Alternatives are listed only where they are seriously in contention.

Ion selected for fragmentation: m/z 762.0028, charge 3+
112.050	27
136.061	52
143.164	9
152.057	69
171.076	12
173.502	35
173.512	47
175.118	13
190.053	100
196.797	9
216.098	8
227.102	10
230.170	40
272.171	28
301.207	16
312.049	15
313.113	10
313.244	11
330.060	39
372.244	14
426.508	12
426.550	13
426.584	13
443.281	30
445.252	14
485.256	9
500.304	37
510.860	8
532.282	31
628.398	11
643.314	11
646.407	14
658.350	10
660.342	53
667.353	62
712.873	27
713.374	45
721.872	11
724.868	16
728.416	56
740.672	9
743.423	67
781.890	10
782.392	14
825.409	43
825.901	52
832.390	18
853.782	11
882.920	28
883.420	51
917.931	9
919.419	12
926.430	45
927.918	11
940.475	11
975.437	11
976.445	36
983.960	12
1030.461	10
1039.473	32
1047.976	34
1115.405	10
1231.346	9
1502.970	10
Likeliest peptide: (ac)-M(ox)ENSDSNDK(tmt)GSGDQSAAQR - 99%
PTMs: acetylation on the N-terminus, oxidation on M1 and a TMT 6/10/11-plex tag on K9; Calculated mass: 2282.9872 Da; Precursor error: -0.3 ppm; Intensity explained: 43%; Backbone bonds with an ion: 14 of 18; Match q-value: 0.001; Taxon: Homo sapiens; Measured neutral mass: 2282.987 Da; Order not shown by the fragments: E2-N3, G12-D13, A16-Q18
Peak labels:
mz,ion
175.118,y1
445.252,y4
532.282,y5
660.342,y6
832.390,y8
919.419,y9
976.445,y10
667.353,y11²⁺
724.868,y12²⁺
781.890,y13²⁺
825.409,y14²⁺
882.920,y15²⁺
926.430,y16²⁺
1047.976,y18²⁺
190.053,b1
643.314,y6-NH3
658.350,y11-H2O²⁺
1039.473,y18-NH3²⁺
740.672,p-CH4SO³⁺
230.170,intact tag
782.392,y13²⁺+i
883.420,y15²⁺+i

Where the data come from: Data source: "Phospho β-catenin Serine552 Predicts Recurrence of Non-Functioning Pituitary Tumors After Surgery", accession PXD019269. This one is from Homo sapiens. Phosphoproteomic comparison of non-functioning pituitary neuroendocrine tumours grouped as non-invasive/non-recurrent, invasive and recurrent, aiming to find phosphorylation markers of recurrence after surgery. Tumour lysates were pooled per subgroup, TMT 4-plex labelled, combined, fractionated into 12 fractions and each fraction run in duplicate. The sample: material: pituitary tumour tissue; clinical group: non-functioning pituitary tumour; extract: TiO2 phosphopeptide enrichment; tmt channels: non-invasive/non-recurrent (126), invasive (127, 129), recurrent (130); fraction: bRPLC fraction 7. Protease: trypsin. Instrument used: LTQ Orbitrap. Fragmentation used: HCD.